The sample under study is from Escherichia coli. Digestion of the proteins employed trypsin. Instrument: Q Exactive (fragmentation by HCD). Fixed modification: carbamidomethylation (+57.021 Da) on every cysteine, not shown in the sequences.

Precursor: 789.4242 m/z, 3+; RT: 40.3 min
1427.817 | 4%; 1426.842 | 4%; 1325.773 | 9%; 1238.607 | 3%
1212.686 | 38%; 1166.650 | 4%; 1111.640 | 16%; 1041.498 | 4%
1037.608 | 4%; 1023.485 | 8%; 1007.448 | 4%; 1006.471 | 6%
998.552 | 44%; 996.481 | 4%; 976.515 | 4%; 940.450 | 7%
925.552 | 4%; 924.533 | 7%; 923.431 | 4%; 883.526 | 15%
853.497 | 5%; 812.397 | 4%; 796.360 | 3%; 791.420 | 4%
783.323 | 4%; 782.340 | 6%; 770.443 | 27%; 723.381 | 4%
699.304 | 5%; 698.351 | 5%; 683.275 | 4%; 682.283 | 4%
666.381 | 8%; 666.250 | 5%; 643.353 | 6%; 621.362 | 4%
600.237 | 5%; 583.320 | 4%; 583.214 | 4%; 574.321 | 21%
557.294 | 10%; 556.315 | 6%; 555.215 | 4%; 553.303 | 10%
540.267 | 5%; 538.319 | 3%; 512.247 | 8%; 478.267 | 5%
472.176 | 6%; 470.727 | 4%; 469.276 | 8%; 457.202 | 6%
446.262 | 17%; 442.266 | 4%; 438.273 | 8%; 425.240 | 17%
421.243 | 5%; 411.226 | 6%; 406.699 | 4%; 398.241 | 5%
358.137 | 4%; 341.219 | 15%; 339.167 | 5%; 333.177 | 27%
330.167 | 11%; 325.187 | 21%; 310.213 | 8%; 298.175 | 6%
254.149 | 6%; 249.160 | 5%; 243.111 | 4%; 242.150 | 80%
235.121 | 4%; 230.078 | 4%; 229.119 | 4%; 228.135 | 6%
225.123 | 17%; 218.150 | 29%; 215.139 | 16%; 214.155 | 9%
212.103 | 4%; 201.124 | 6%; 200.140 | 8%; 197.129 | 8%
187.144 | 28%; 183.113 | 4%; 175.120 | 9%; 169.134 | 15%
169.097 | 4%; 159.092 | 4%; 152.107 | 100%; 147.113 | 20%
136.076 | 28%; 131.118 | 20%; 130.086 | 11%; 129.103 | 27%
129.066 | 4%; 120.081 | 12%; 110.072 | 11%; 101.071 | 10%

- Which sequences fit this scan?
  IQVGANDNQTITIDLK(+68.03)QIDAK (0.99)

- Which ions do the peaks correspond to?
  101.07 [imm Q], 129.07 [GA internal], 129.10 [y1-H2O], 130.09 [y1-NH3], 147.11 [y1], 187.14 [TI-CO internal], 197.13 [TI-H2O internal], 200.14 [y2-H2O], 201.12 [y2-NH3], 214.16 [a2], 215.14 [TI internal], 218.15 [y2], 225.12 [b2-NH3], 228.14 [QV internal], 229.12 [ID internal], 230.08 [ND internal], 242.15 [b2], 243.11 [NQ internal], 310.21 [LK(+68.03) internal], 325.19 [K(+68.03)Q internal], 330.17 [TID internal], 333.18 [y3], 341.22 [b3], 358.14 [DNQ internal], 398.24 [b4], 425.24 [DLK(+68.03) internal], 438.27 [LK(+68.03)Q internal], 442.27 [y7++], 446.26 [y4], 469.28 [b5], 472.18 [NDNQ internal], 553.30 [DLK(+68.03)Q internal], 557.29 [y5-NH3], 574.32 [y5], 583.32 [b6], 698.35 [b7], 770.44 [y6], 812.40 [b8], 883.53 [y7], 923.43 [b9-NH3], 940.45 [b9], 998.55 [y8], 1023.49 [b10-H2O], 1041.50 [b10], 1111.64 [y9], 1212.69 [y10], 1238.61 [b12-NH3], 1325.77 [y11]

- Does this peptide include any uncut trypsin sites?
  Missed sites: 0.

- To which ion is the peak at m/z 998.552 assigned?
  It is y8 at m/z 998.552: the last 8 residues (DLKQIDAK), charge 1+.

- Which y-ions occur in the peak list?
  y1, y2, y3, y4, y5, y6, y7, y8, y9, y10 and y11.

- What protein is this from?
  Flagellin (fliC, P04949), residues 146 to 166.